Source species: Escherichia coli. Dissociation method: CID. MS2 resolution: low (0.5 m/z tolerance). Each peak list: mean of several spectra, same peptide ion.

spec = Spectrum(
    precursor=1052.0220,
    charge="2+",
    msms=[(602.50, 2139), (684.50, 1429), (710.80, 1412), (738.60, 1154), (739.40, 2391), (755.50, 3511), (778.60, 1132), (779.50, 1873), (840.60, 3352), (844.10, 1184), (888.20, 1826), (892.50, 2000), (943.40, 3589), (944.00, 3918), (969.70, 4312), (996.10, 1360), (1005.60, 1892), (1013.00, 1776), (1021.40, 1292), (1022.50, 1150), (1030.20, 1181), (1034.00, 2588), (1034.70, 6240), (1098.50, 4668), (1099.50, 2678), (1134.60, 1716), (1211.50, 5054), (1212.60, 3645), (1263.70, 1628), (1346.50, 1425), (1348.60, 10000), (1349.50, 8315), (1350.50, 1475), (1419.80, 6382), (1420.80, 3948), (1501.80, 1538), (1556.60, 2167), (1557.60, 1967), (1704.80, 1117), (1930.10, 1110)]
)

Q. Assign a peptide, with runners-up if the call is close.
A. LSQAFHAHLEETHGQIER
How sure: 99%
Close rivals: nothing close

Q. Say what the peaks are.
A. 602.50 [y5]; 739.40 [y6]; 840.60 [y7]; 969.70 [y8]; 1098.50 [y9]; 1211.50 [y10]; 1348.60 [y11]; 1419.80 [y12]; 710.80 [y12 2+]; 1556.60 [y13]; 888.20 [y15 2+]; 684.50 [b6]; 755.50 [b7]; 892.50 [b8]; 1005.60 [b9]; 1134.60 [b10]; 1263.70 [b11]; 1501.80 [b13]; 738.60 [b7-NH3]; 1099.50 [y9 isotope]; 1212.60 [y10 isotope]; 1349.50 [y11 isotope]; 1420.80 [y12 isotope]; 1557.60 [y13 isotope]